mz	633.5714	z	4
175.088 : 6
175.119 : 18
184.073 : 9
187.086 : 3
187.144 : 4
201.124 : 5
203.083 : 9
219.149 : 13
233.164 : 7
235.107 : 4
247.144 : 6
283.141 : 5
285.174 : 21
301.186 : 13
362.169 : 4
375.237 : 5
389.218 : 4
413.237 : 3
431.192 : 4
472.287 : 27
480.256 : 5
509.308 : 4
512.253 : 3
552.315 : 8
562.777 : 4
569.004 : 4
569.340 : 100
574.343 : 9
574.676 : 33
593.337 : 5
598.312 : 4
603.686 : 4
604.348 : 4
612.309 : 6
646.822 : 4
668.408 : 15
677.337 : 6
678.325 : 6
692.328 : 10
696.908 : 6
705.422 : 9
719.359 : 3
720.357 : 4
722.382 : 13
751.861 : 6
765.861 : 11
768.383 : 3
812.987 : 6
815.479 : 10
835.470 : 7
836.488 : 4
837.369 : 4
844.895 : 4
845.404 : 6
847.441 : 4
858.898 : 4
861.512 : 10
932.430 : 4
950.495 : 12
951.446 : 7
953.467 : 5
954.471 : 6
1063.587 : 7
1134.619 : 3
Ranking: {"VFDGKPQHTNVC[Carbamidomethyl]FWFVPPSLR": 0.99}
Modifications: carbamidomethylation on C12
Monoisotopic mass: 2530.2580 Da
Precursor error: -0.6 ppm
Cleavages seen: 12 of 20
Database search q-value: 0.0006
Source protein: Glutamate decarboxylase 2 (Gad2, P48320)
Residues: 494-514
Species: Mus musculus
Cleavage: one end was not made by the enzyme
Peak assignments:
175.12,y1
375.24,y3
472.29,y4
569.34,y5
285.17,y5²⁺
668.41,y6
815.48,y7
247.14,b2
362.17,b3
562.78,b10²⁺
612.31,b11²⁺
692.33,b12²⁺
765.86,b13²⁺
858.90,b14²⁺
932.43,b15²⁺
552.32,y5-NH3
219.15,a2
201.12,internal SL
677.34,internal PQHTNV

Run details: Taxon: Mus musculus. Recorded for this sample: genotype: wild type. Digestion was done with trypsin. Note that the data were acquired on Q Exactive Plus with HCD fragmentation.